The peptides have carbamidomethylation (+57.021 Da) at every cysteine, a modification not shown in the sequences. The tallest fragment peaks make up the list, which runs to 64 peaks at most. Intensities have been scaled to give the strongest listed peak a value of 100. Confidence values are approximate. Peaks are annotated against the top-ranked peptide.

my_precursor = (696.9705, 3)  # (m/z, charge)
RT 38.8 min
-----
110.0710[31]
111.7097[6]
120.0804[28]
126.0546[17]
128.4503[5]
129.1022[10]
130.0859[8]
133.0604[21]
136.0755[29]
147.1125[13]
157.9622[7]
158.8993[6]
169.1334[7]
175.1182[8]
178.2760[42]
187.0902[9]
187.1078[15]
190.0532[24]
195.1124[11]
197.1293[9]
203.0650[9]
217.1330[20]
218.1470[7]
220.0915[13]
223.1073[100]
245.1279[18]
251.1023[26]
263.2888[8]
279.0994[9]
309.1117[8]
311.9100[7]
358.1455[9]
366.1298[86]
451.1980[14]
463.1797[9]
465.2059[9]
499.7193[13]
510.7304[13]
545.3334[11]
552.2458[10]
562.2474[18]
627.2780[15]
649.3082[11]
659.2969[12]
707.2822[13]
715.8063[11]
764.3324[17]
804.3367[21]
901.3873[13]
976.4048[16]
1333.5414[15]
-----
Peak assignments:
* 110.0710 = H immonium
* 120.0804 = F immonium
* 133.0604 = y1
* 136.0755 = Y immonium
* 169.1334 = int(VP-CO)
* 195.1124 = int(PP)
* 197.1293 = int(VP)
* 203.0650 = y2-NH3
* 217.1330 = int(PF-CO)
* 220.0915 = y2
* 223.1073 = a2
* 245.1279 = int(PF)
* 251.1023 = b2
* 366.1298 = b3
* 465.2059 = b4
* 552.2458 = int(PPPME)
* 562.2474 = b5
* 627.2780 = y5
* 659.2969 = b6
* 707.2822 = y12-NH3++
* 715.8063 = y12++
* 764.3324 = y6
* 804.3367 = y14-NH3++
* 976.4048 = y8
* 1333.5414 = y11
Best candidate: SYDVPPPPMEPDHPFYSN (99%)
PTMs: none
Chemical formula: C96H129N21O30S
Calculated mass: 2087.8935 Da
Backbone bonds with an ion: 11 of 17
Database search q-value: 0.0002
Termini: one end was not made by the enzyme

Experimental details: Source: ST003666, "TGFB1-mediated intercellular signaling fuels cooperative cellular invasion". The sample analysed here came from Homo sapiens. Sample details: material: conditioned medium; strain: follower subpopulation. Peptides were produced with trypsin as the protease. Measured on Thermo Orbitrap Fusion Lumos Tribrid (HCD).